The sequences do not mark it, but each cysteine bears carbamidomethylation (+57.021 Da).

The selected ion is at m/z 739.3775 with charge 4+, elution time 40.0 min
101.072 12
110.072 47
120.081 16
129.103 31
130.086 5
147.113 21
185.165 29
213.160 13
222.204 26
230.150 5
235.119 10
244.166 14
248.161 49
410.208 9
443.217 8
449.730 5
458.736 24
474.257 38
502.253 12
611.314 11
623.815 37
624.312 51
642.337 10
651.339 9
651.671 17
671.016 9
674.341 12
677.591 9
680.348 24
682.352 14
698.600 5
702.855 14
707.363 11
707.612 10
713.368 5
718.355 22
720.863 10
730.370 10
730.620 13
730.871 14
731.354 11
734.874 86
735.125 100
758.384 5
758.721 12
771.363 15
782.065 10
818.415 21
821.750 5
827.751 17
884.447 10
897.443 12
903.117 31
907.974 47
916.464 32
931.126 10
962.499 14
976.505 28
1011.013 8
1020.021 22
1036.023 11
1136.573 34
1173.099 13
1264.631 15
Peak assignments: y1 +K at 147.113 | y2 +T at 248.161 | y4 +PE at 474.257 | y5 +H at 611.314 | y6 +A at 682.352 | y7^2+ +H at 410.208 | y8 +P at 916.464 | y8^2+ at 458.736 | y9^2+ +S at 502.253 | y13^2+ at 713.368 | y18^2+ at 962.499 | y19^2+ +F at 1036.023 | b7 at 771.363 | b8 +L at 884.447 | b17^2+ at 907.974 | b18^2+ +H at 976.505 | b18^3+ at 651.339 | b19^2+ +S at 1020.021 | b19^3+ at 680.348 | b21^3+ +PH at 758.384 | b22^3+ +A at 782.065 | b23^3+ +H at 827.751 | b25^3+ +PE at 903.117 | y1-H2O at 129.103 | y1-NH3 at 130.086 | y2-H2O at 230.150 | y8-H2O^2+ at 449.730 | b19-H2O^2+ at 1011.013 | p-H2O^4+ at 734.874 | p-NH3^4+ at 735.125 | internal PH at 235.119 | internal EEAL at 443.217 | imm(H) at 110.072 | imm(F) at 120.081 | b18^3+ iso1 at 651.671 | b21^3+ iso1 at 758.721
Hits:
1. ERVGEEALFTSGRPLTAHSPHAHPETK	98%
Modified residues: none
Chemical formula: C128H200N40O41
Calculated monoisotopic mass: 2953.4795 Da
Error: +0.5 ppm
Neutral mass: 2953.481 Da

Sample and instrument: The biological material was derived from Homo sapiens. Recorded for this sample: material: kidney tissue; method: LC-MS/MS, Q Exactive HF. Cleaved with trypsin. Fragmentation technique: HCD.